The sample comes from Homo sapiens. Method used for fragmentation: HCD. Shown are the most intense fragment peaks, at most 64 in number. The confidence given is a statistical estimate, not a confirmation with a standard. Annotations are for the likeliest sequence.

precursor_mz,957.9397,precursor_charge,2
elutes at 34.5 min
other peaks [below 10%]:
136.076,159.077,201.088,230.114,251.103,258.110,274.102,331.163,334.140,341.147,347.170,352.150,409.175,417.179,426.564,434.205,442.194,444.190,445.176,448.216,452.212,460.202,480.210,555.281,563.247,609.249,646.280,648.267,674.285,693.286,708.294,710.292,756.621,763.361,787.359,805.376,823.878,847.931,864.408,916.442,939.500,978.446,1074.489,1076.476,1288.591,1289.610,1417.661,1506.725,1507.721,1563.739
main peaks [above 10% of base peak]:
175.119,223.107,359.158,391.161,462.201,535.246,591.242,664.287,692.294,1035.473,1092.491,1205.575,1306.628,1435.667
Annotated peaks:
ion	m/z
Y immonium	136.076
int TG	159.077
y(1)	175.119
int AE	201.088
a(2)	223.107
int TGA	230.114
b(2)	251.103
int GAE	258.110
int TGD	274.102
b(3)-18	334.140
y(3)	347.170
b(3)	352.150
int TGAE	359.158
b(4)-18	391.161
b(4)	409.175
y(4)	448.216
a(5)	452.212
b(5)-18	462.201
b(5)	480.210
y(5)	535.246
b(6)-18	591.242
b(6)	609.249
y(6)-18	646.280
y(6)	664.287
b(7)-18	692.294
b(7)	710.292
y(7)	763.361
b(8)-18	805.376
y(17)-18(2+)	823.878
y(8)	864.408
y(9)	978.446
y(10)	1035.473
y(11)-18	1074.489
y(11)	1092.491
y(12)	1205.575
y(13)-18	1288.591
y(13)-17	1289.610
y(13)	1306.628
y(14)-18	1417.661
y(14)	1435.667
y(15)	1506.725
y(15)+i	1507.721
y(16)	1563.739
Leading candidate: SYTGAETLGGNTVESTGDR
ID confidence: 0.99
Bond coverage: 16 of 18; Protein's organism: Homo sapiens